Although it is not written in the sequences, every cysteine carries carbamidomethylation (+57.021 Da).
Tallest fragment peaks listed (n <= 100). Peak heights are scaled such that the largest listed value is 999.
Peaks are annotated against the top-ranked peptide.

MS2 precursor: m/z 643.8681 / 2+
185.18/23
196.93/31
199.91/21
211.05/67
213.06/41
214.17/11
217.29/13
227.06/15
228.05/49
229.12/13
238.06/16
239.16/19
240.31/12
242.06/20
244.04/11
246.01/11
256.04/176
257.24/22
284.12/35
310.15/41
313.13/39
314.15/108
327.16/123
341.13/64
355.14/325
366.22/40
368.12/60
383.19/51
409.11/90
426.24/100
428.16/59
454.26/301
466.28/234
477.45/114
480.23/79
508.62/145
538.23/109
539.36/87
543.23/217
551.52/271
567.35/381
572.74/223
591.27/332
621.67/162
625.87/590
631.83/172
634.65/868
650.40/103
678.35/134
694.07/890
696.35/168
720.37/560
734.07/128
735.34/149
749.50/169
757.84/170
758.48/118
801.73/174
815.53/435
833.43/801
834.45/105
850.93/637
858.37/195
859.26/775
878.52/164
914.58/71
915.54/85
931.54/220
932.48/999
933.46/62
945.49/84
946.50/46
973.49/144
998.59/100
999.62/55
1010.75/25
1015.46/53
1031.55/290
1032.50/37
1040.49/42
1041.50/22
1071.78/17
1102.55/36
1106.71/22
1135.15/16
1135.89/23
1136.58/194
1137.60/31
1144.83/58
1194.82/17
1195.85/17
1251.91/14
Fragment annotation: 932.48 (y7); 634.65 (precursor-H2O^2); 833.43 (y6); 720.37 (y5); 567.35 (b6); 591.27 (y4); 355.14 (b4); 454.26 (b5); 1031.55 (y8); 572.74 (y9^2); 1136.58 (b10); 256.04 (b3); 696.35 (b7); 973.49 (b9); 678.35 (b7-H2O); 327.16 (a4); 314.15 (y2); 834.45 (y6+i); 426.24 (a5); 915.54 (y7-NH3); 945.49 (a9); 914.58 (y7-H2O); 933.46 (y7+i); 228.05 (a3); 1032.50 (y8+i); 1137.60 (b10+i)
Shortlist:
1) AALVVLENYYK[Label:2H(4)] - confident, 99%
PTMs: a SILAC label on K11
Chemical formula: C61H91[2H]4N13O17
Calculated mass: 1285.7220 Da
Error: -0.3 ppm
Bonds covered: 8 of 10
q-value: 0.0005
Taxon: Homo sapiens

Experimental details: Source organism: Homo sapiens. Proteolysis was carried out with trypsin. The instrument used was LTQ Orbitrap Elite. Fragments were measured at unit resolution, so match them within 0.5 m/z.